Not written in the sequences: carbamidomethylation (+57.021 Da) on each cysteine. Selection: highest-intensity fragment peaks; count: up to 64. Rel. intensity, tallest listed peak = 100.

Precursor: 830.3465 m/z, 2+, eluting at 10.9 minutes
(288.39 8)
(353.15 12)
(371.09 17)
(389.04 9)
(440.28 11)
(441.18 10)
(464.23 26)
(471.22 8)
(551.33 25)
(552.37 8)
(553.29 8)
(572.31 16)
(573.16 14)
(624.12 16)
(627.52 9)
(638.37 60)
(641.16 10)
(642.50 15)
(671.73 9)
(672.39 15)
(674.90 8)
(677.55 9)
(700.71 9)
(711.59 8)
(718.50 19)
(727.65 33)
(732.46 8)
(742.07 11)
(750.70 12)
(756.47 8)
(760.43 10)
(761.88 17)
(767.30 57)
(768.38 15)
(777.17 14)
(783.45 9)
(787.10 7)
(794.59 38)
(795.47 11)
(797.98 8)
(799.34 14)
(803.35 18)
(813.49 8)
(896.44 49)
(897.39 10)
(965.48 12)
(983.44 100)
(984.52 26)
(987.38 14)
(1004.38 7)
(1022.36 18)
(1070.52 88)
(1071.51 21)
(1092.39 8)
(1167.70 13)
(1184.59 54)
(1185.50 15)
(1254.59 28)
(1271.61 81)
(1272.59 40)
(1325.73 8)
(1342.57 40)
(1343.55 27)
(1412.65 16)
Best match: TSEASNSSEESSSETK, near certain
Theoretical neutral mass: 1658.6755 Da
Cleavages seen: 11 of 15
From protein: P110 membrane protein (p110, Q600G1)
Identified fragments:
(288.39 8) unknown
(353.15 12) unknown
(371.09 17) unknown
(389.04 9) unknown
(440.28 11) unknown
(441.18 10) unknown
(464.23 26) y4
(471.22 8) unknown
(551.33 25) y5
(552.37 8) y5 iso1
(553.29 8) unknown
(572.31 16) b6-18
(573.16 14) unknown
(624.12 16) unknown
(627.52 9) unknown
(638.37 60) y6
(641.16 10) unknown
(642.50 15) unknown
(671.73 9) unknown
(672.39 15) unknown
(674.90 8) unknown
(677.55 9) unknown
(700.71 9) unknown
(711.59 8) unknown
(718.50 19) unknown
(727.65 33) unknown
(732.46 8) unknown
(742.07 11) unknown
(750.70 12) unknown
(756.47 8) unknown
(760.43 10) unknown
(761.88 17) unknown
(767.30 57) y7
(768.38 15) y7 iso1
(777.17 14) unknown
(783.45 9) unknown
(787.10 7) unknown
(794.59 38) unknown
(795.47 11) unknown
(797.98 8) unknown
(799.34 14) unknown
(803.35 18) unknown
(813.49 8) unknown
(896.44 49) y8
(897.39 10) y8 iso1
(965.48 12) y9-18
(983.44 100) y9
(984.52 26) y9 iso1
(987.38 14) unknown
(1004.38 7) b10-18
(1022.36 18) b10
(1070.52 88) y10
(1071.51 21) y10 iso1
(1092.39 8) b11-17
(1167.70 13) unknown
(1184.59 54) y11
(1185.50 15) y11 iso1
(1254.59 28) y12-17
(1271.61 81) y12
(1272.59 40) y12 iso1
(1325.73 8) y13-17
(1342.57 40) y13
(1343.55 27) y13 iso1
(1412.65 16) b14

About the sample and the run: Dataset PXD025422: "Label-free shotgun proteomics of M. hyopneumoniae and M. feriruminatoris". The study covers Mesomycoplasma hyopneumoniae 232 and Mycoplasma feriruminatoris. Sample details: strain: 232; material: cells; medium: Hayflick medium without glucose with 0.5% sodium pyruvate; time: 48 h growth. Protease for the digest: trypsin. Peptides were fragmented with CID and the spectra were recorded on LTQ Orbitrap Velos. The fragment scans are low resolution (about ±0.5 m/z).